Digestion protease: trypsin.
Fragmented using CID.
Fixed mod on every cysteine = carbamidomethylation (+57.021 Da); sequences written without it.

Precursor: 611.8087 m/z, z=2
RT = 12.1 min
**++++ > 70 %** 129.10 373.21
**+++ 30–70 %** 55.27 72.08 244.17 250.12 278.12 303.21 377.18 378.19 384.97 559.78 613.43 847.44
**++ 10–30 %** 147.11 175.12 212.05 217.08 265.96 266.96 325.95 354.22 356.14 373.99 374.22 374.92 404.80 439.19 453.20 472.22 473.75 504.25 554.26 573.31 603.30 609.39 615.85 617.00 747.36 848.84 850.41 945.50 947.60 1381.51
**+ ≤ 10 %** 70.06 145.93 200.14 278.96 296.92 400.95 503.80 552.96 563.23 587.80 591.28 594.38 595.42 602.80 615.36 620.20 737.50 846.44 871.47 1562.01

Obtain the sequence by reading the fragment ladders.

The uncharged mass of the precursor at m/z 611.8087 (2+) is 1221.603 Da.

y series read C-terminus first; origin at water plus a proton (19.018):
y1 147.11: +128.09 = K
y3 373.21: +226.10 = a gap that could be E + P
y4 504.25: +131.04 = M
y6 747.36: +243.11 = a gap that could be D + K, or G + W
y7 846.44: +99.08 = V
y8 945.50: +99.06 = V
Going from the last y ion to the whole peptide (MH+): 277.11 = a gap that could be N + Y

b series, read from the N-terminus, beginning at a proton (1.007):
b2 278.12: +277.11 = a gap that could be N + Y
b3 377.18: +99.06 = V
b5 591.28: +214.10 = a gap that could be D + V
b7 850.41: +259.13 = a gap that could be K + M
(MH+ - H2O) less the final b ion: 354.19 = a stretch that the mass alone does not identify

Given the precursor mass, the b ion at 591.28 and the y ion at 747.36 break bonds that are 115.02 apart: D
Given the precursor mass, the b ion at 591.28 and the y ion at 504.25 break bonds that are 128.09 apart: K

These singly charged ions give only part of the sequence: (277.11 Da)VVDKM(226.10 Da)K.

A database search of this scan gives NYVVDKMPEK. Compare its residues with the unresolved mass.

The gap of 277.11 is NY, calculated 277.106.
The gap of 226.10 is PE, calculated 226.095.
The peptide's calculated mass is 1221.606 Da.

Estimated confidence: 0.99
Assigned peaks: {"70.06": "immonium P", "72.08": "immonium V", "129.10": "y1-H2O", "147.11": "y1", "250.12": "a2", "278.12": "b2", "373.21": "y3", "377.18": "b3", "472.22": "DKMP internal", "504.25": "y4", "591.28": "b5", "602.80": "precursor-H2O²⁺", "603.30": "precursor-NH3²⁺", "747.36": "y6", "846.44": "y7", "850.41": "b7", "945.50": "y8"}